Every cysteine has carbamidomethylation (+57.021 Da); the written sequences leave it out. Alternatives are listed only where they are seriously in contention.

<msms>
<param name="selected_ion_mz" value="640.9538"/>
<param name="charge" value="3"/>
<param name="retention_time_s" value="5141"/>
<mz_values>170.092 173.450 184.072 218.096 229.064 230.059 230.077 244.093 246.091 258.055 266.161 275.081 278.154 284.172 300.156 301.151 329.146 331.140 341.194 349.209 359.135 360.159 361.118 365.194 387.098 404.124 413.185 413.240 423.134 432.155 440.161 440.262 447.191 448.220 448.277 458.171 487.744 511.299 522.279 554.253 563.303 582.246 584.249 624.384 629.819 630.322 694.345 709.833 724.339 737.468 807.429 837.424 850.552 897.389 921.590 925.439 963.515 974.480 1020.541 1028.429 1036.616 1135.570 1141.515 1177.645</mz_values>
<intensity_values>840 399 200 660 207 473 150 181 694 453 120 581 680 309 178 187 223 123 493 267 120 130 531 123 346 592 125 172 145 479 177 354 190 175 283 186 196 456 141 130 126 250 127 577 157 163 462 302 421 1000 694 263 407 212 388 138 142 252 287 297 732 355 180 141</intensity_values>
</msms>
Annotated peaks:
ion	m/z
y(2) +MK	278.154
y(4) +MI	522.279
y(6) +SD	724.339
y(7) +I	837.424
y(8) +H	974.480
y(8)(2+)	487.744
y(12)(2+)	629.819
y(13)(2+) +C	709.833
b(2) +CN	275.081
b(3) +E	404.124
b(2)-17	258.055
b(3)-17	387.098
int. DMI	360.159
int. GGLH	365.194
int. ISDM	447.191
y(12)(2+) iso1	630.322
Candidates, best first: {"CNEVCGGGLHISDMIMK": 0.99}
Elemental formula: C77H129N23O26S4; Calculated monoisotopic mass: 1919.8362 Da; Precursor mass error: +1.8 ppm; Matched intensity: 24%; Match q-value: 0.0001; Source protein: Putative iron-sulfur cluster-binding protein (HMPREF0397_1653, D5REL8); Protein positions: 371-387; Species: Fusobacterium nucleatum; Stretches of unproven order: C1-N2, G6-L9, S12-D13, M14-I15, M16-K17
Likely also present: FNGGVIMDVTTK, 2+, precursor 641.33. Ions: y(3) 349.209, y(4) 448.277, y(5) 563.303, y(6) 694.345, y(7) 807.429, y(9) 963.515, y(10) 1020.541

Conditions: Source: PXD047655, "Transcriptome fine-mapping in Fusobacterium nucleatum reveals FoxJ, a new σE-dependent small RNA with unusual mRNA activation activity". Sample from Fusobacterium nucleatum subsp. nucleatum ATCC 23726. The sample: strain: ATCC 23726; material: cells; genome: NZ_CP028109.1. Proteins were digested with trypsin. Tandem mass spectra were obtained on Orbitrap Fusion by means of HCD fragmentation.